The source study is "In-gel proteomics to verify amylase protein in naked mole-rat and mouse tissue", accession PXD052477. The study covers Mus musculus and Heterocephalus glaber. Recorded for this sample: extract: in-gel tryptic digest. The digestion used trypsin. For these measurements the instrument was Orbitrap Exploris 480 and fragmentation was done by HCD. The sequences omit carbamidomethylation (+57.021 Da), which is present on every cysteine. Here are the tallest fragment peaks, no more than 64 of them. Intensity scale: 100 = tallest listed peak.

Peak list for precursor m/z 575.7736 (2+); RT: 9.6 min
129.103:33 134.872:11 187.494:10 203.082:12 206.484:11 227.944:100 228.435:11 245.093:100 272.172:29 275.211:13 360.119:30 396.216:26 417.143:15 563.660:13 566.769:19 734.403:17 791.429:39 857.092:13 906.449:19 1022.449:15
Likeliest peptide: FN(-17.03)DGSDEKKK (low, 40%)
Observed mass: 1149.533 Da
Ion assignments:
  245.093 b2
  791.429 y7
  129.103 y1-18
  360.119 b3
  396.216 y7^2
  566.769 precursor-18^2
  906.449 y8
  734.403 y6
  417.143 b4
  275.211 y2